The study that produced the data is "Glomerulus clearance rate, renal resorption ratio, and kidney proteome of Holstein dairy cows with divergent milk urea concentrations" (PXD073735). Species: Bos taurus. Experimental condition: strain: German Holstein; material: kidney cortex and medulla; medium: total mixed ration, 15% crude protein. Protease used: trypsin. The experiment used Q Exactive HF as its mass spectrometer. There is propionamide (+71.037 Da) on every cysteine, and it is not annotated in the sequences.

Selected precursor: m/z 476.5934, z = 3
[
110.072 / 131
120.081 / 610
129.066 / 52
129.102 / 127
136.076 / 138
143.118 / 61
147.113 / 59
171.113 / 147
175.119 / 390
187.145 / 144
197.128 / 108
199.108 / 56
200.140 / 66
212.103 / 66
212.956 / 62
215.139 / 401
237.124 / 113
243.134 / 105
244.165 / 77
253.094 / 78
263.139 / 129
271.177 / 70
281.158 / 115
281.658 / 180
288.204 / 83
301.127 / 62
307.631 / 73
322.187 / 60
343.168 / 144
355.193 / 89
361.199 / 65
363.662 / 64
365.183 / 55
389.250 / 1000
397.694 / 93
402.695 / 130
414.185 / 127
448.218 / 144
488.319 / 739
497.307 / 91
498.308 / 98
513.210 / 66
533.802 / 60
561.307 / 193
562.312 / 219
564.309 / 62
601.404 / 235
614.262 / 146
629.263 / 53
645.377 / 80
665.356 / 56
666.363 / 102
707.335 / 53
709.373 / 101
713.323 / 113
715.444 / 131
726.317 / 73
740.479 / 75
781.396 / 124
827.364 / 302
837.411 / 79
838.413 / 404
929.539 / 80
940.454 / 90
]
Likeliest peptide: TPYHDVNIVTIR
How sure: very high
Theoretical neutral mass: 1426.7569 Da
Mass error: +1.1 ppm
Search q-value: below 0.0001
Source protein: Isocitrate dehydrogenase [NAD] subunit alpha, mitochondrial (IDH3A, P41563)
Protein positions: 135-146
Residues the ladder does not order: T1-P2
Assignments: [(110.072, "imm H"), (136.076, "imm Y"), (171.113, "a2"), (175.119, "y1"), (187.145, "internal-TI-CO"), (197.128, "internal-TI-H2O"), (199.108, "b2"), (215.139, "internal-TI"), (253.094, "internal-HD"), (271.177, "y2-NH3"), (288.204, "y2"), (301.127, "internal-YH"), (307.631, "b5²⁺"), (389.250, "y3"), (414.185, "b7²⁺"), (488.319, "y4"), (513.210, "internal-PYHD"), (533.802, "y9²⁺"), (601.404, "y5"), (614.262, "b5"), (713.323, "b6"), (715.444, "y6"), (726.317, "internal-PYHDVN"), (827.364, "b7"), (929.539, "y8"), (940.454, "b8")]